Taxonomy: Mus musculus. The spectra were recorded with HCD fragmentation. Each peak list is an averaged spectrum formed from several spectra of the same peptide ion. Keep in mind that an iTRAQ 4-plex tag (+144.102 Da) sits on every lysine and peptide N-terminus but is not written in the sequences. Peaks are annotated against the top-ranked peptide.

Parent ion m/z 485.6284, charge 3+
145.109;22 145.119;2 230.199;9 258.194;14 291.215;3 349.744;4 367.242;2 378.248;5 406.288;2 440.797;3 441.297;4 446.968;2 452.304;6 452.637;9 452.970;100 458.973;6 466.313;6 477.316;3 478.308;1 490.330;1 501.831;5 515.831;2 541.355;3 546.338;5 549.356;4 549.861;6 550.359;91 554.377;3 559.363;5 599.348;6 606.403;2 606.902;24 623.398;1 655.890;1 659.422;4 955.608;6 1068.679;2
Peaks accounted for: 291.215 -> y1 | 378.248 -> y2 | 477.316 -> y3 | 599.348 -> y8 2+ | 258.194 -> b1 | 349.744 -> b4 2+ | 406.288 -> b5 2+ | 546.338 -> y4-H3PO4 | 659.422 -> y5-H3PO4 | 466.313 -> y6-H3PO4 2+ | 501.831 -> y7-H3PO4 2+ | 550.359 -> y8-H3PO4 2+ | 440.797 -> b6-H3PO4 2+ | 490.330 -> b7-H3PO4 2+ | 230.199 -> a1 | 452.970 -> precursor-H3PO4 3+ | 441.297 -> int. PAK | 554.377 -> int. PAKL | 145.109 -> cleaved tag
Ranking:
* LPAKLS(ph)VSK: confident, 99%
Molecular formula: C55[13C]9H116N14[15N]3O18P
Explained intensity: 77%
Bond coverage: 6 of 8